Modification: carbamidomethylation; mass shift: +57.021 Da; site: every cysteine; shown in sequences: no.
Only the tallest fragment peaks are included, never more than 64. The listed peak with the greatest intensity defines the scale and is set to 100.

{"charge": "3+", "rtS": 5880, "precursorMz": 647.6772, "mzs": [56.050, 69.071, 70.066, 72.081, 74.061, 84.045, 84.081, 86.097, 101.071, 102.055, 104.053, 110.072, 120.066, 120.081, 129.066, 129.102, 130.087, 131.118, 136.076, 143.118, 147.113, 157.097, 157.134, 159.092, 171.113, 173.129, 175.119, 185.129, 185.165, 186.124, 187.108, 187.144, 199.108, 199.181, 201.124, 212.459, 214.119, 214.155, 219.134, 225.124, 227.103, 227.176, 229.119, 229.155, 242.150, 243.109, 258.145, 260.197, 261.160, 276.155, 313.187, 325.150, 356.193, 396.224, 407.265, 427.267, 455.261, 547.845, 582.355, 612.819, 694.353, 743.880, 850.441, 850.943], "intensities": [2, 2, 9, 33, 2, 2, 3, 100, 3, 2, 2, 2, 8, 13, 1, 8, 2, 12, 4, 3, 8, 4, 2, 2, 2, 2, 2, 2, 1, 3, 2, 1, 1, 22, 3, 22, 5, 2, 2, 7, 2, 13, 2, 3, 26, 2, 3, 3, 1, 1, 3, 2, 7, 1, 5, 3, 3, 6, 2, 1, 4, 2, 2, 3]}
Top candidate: IQNVVYM(ox)VGEKAADFIK (prob. 99%)
Modifications: oxidation on M7
Theoretical neutral mass: 1940.0077 Da
Intensity explained: 66%
Bond coverage: 8 of 16
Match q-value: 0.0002
From protein: Glucose-methanol-choline oxidoreductase (CNAG_05258, J9VS38)
Protein positions: 561-577
Annotation:
immonium V 72.081
y1++ 74.061
immonium E-H2O 84.045
immonium K-NH3 84.081
immonium L/I 86.097
immonium Q 101.071
immonium E 102.055
immonium M 104.053
immonium F 120.081
y1-H2O 129.102
y1-NH3 130.087
immonium Y 136.076
y1 147.113
internal VG 157.097
internal NV-CO 186.124
internal NV 214.119
a2 214.155
b2-NH3 225.124
b2 242.150
internal QN 243.109
internal EK 258.145
y2 260.197
internal FI 261.160
internal NVV 313.187
b3 356.193
y3 407.265
a4 427.267
b4 455.261
y11++ 612.819
y12++ 694.353
y13++ 743.880
y15++ 850.441
y15++ isotope 850.943

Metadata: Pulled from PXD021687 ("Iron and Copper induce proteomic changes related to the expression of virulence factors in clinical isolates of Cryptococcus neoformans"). Organism of origin: Cryptococcus neoformans VNI. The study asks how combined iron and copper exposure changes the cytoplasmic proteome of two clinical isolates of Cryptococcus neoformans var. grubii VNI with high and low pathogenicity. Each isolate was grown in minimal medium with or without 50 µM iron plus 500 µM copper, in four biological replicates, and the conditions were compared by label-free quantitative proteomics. Recorded for this sample: strain: clinical isolate 2807 (VNI); material: cytoplasmic protein extract of yeast cells; medium: minimal medium. Protease: trypsin. The instrument was Q Exactive HF.